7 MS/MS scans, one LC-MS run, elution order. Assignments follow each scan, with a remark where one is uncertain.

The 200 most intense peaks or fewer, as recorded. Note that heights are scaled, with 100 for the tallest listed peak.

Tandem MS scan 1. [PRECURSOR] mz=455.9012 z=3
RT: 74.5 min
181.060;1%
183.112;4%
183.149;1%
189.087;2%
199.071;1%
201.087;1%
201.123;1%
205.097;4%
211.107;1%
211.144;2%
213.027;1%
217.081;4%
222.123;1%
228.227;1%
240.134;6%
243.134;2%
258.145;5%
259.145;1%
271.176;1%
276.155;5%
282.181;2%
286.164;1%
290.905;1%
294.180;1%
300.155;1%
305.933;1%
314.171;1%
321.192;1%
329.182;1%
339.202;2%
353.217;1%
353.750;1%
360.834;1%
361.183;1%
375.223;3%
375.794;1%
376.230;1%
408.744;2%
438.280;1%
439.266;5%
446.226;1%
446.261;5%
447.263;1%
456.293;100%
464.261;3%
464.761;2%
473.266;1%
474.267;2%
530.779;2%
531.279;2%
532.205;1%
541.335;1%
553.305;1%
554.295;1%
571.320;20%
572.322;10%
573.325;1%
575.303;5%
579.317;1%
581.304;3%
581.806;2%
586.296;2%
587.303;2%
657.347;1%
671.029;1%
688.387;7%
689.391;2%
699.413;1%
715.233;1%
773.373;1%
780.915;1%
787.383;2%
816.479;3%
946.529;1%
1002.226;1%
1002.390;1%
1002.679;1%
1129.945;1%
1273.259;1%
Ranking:
#1 GFTDEKIEAVEK (99%)
Modifications: none | Calculated monoisotopic mass: 1364.6824 Da | Precursor error: -0.4 ppm | Explained intensity: 23% | Cleavages seen: 9 of 11
Peak identities:
m/z 205.097: b2
m/z 258.145: y2-H2O
m/z 259.145: y2-H2O M+1
m/z 276.155: y2
m/z 300.155: int. EAV
m/z 314.171: int. IEA
m/z 375.223: y3
m/z 376.230: y3 M+1
m/z 408.744: y7++
m/z 446.261: y4
m/z 447.263: y4 M+1
m/z 464.261: y8-H2O++
m/z 464.761: y8-H2O++ M+1
m/z 473.266: y8++
m/z 530.779: y9++
m/z 531.279: y9++ M+1
m/z 532.205: b5-H2O
m/z 575.303: y5
m/z 581.304: y10++
m/z 581.806: y10++ M+1
m/z 688.387: y6
m/z 689.391: y6 M+1
m/z 816.479: y7

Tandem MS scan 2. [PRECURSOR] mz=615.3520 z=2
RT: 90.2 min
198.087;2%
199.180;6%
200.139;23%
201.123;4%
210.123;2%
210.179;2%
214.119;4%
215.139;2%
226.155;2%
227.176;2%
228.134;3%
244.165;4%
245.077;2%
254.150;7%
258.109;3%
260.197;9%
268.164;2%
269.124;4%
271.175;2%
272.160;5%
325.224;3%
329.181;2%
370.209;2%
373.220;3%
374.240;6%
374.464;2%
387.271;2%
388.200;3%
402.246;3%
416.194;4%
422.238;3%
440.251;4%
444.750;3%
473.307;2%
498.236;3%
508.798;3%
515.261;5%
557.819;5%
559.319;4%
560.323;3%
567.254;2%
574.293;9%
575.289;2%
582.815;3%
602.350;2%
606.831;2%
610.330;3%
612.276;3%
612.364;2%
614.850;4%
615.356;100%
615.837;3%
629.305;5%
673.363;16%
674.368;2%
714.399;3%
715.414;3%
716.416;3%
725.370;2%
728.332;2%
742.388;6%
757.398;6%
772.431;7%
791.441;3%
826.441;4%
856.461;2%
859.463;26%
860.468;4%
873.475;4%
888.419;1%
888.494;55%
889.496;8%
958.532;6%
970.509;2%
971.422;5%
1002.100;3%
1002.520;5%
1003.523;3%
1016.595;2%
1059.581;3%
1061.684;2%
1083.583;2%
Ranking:
#1 VATVSVVGDNLR (90%)
Modifications: none | Calculated monoisotopic mass: 1228.6776 Da | Precursor error: +9.7 ppm | Explained intensity: 21% | Cleavages seen: 7 of 11
Peak identities:
m/z 244.165: a3
m/z 254.150: b3-H2O
m/z 271.175: y2-NH3
m/z 272.160: b3
m/z 402.246: y3
m/z 440.251: b5-H2O
m/z 574.293: y5
m/z 606.831: parent-NH3++
m/z 673.363: y6
m/z 674.368: y6 M+1
m/z 772.431: y7
m/z 859.463: y8
m/z 860.468: y8 M+1
m/z 958.532: y9
m/z 1059.581: y10

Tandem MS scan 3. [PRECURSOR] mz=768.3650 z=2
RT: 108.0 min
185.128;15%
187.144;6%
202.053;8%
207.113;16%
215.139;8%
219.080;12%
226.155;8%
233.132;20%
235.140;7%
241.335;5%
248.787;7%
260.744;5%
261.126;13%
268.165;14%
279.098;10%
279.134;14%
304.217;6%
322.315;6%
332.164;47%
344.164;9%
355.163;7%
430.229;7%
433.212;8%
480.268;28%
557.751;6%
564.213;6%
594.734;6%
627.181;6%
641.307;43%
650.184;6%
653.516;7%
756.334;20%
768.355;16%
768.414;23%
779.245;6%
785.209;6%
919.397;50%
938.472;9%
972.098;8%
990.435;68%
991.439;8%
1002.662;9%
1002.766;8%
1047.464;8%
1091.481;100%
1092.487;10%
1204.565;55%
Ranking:
#1 IAM(ox)LTAYDYTMAR (99%)
Modifications: oxidation on M3 | Calculated monoisotopic mass: 1534.7160 Da | Precursor error: -0.4 ppm | Explained intensity: 66% | Cleavages seen: 7 of 12
Peak identities:
m/z 185.128: b2
m/z 187.144: int. LT-CO
m/z 215.139: int. LT
m/z 219.080: int. AM(ox)
m/z 233.132: int. M(ox)L-CO
m/z 261.126: int. M(ox)L
m/z 268.165: b3-CH4SO
m/z 279.098: int. YD
m/z 332.164: b3
m/z 433.212: int. AM(ox)LT
m/z 641.307: y5
m/z 756.334: y6
m/z 919.397: y7
m/z 990.435: y8
m/z 991.439: y8 M+1
m/z 1091.481: y9
m/z 1092.487: y9 M+1
m/z 1204.565: y10

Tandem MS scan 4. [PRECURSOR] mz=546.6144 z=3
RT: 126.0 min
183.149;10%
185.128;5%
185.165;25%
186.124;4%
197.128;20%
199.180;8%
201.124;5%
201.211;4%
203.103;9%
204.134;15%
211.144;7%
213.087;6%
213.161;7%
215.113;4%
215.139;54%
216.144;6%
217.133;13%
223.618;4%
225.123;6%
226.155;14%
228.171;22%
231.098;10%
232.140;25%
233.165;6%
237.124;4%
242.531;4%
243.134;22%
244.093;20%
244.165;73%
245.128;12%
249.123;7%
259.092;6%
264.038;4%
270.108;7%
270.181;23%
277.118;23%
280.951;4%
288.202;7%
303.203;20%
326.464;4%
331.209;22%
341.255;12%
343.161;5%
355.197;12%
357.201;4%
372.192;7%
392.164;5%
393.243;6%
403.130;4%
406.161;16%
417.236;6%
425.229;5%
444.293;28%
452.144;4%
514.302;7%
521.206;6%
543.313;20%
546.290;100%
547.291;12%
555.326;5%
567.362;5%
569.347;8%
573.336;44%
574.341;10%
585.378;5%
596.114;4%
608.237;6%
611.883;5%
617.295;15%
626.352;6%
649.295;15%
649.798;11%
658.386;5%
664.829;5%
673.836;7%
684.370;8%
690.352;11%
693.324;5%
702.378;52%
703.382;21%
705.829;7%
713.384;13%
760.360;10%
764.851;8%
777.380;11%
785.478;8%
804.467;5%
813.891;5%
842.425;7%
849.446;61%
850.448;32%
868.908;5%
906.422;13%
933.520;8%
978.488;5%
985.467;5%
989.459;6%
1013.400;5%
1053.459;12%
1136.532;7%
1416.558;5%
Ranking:
#1 VKLPFM(ox)ESM(ox)GLEPK (99%)
Modifications: oxidation on M6 and oxidation on M9 | Calculated monoisotopic mass: 1636.8205 Da | Precursor error: +0.6 ppm | Explained intensity: 26% | Cleavages seen: 8 of 13
Peak identities:
m/z 211.144: b2-NH3
m/z 226.155: y2-H2O
m/z 228.171: b2
m/z 244.165: y2
m/z 341.255: b3
m/z 355.197: y3-H2O
m/z 392.164: int. PFM(ox)
m/z 521.206: int. PFM(ox)E
m/z 543.313: y5
m/z 567.362: b5-H2O
m/z 585.378: b5
m/z 608.237: int. PFM(ox)ES
m/z 617.295: y11-CH4SO++
m/z 626.352: y6-CH4SO
m/z 649.295: y11++
m/z 649.798: y11++ M+1
m/z 673.836: y12-CH4SO++
m/z 690.352: y6
m/z 705.829: y12++
m/z 713.384: y7-CH4SO
m/z 760.360: y7-NH3
m/z 777.380: y7
m/z 842.425: y8-CH4SO
m/z 906.422: y8
m/z 989.459: y9-CH4SO
m/z 1053.459: y9
m/z 1136.532: y10-CH4SO

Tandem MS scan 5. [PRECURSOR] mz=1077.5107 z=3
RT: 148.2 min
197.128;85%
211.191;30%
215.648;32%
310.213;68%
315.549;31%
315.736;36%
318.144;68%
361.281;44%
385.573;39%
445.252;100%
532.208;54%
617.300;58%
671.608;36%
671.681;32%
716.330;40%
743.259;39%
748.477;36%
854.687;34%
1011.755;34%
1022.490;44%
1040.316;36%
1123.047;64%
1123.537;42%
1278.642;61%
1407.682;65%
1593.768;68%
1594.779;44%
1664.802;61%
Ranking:
#1 GYPVLYNDPAM(ox)TDLAWEAGKEYLGDGNVR (90%)
Modifications: oxidation on M11 | Calculated monoisotopic mass: 3229.5026 Da | Precursor error: +2.4 ppm | Explained intensity: 56% | Cleavages seen: 8 of 28
Peak identities:
m/z 197.128: int. PV
m/z 310.213: int. PVL
m/z 318.144: b3
m/z 445.252: y4
m/z 532.208: int. PAM(ox)TD
m/z 617.300: y6
m/z 1022.490: y9
m/z 1278.642: y12
m/z 1407.682: y13
m/z 1593.768: y14
m/z 1594.779: y14 M+1
m/z 1664.802: y15

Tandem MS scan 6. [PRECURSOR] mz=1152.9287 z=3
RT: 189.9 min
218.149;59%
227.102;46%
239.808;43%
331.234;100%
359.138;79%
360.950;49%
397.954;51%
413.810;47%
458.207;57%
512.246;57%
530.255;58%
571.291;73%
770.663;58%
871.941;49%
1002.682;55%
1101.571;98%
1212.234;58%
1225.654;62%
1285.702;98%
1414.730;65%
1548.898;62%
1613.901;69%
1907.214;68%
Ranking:
#1 AVGSSQPISVPNM(ox)VLNTIM(ox)AEALDDLNAEILAK (60%)
#2 something unlisted (40%)
Peak identities:
m/z 218.149: y2
m/z 331.234: y3
m/z 359.138: int. PNM(ox)
m/z 458.207: int. VPNM(ox)
m/z 512.246: b6-H2O
m/z 530.255: b6
m/z 571.291: int. PNM(ox)VL
m/z 1101.571: y10
m/z 1285.702: y12
m/z 1414.730: y13

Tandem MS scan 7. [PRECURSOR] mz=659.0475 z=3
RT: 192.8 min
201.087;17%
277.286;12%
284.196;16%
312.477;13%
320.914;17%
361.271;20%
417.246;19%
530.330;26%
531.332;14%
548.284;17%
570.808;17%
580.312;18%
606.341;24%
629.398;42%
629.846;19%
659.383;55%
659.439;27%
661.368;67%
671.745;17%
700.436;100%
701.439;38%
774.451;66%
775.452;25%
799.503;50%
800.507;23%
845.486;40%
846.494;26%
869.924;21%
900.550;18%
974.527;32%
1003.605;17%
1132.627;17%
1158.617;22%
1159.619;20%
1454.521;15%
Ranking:
#1 RIYDLLAETTVAVLLER (99%)
Modifications: none | Calculated monoisotopic mass: 1974.1150 Da | Precursor error: +2.9 ppm | Explained intensity: 69% | Cleavages seen: 11 of 16
Peak identities:
m/z 201.087: int. AE
m/z 284.196: int. AVL
m/z 417.246: y3
m/z 530.330: y4
m/z 531.332: y4 M+1
m/z 548.284: b4
m/z 629.398: y5
m/z 661.368: b5
m/z 700.436: y6
m/z 701.439: y6 M+1
m/z 774.451: b6
m/z 775.452: b6 M+1
m/z 799.503: y7
m/z 800.507: y7 M+1
m/z 845.486: b7
m/z 846.494: b7 M+1
m/z 900.550: y8
m/z 974.527: b8
m/z 1158.617: b10-H2O
m/z 1159.619: b10-H2O M+1

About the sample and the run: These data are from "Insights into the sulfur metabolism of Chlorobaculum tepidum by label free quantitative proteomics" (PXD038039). organism=Chlorobaculum tepidum TLS. Experimental condition: material: whole cell lysate; time: 40 hours post incubation. Cleaved with trypsin. Fragmentation type: HCD.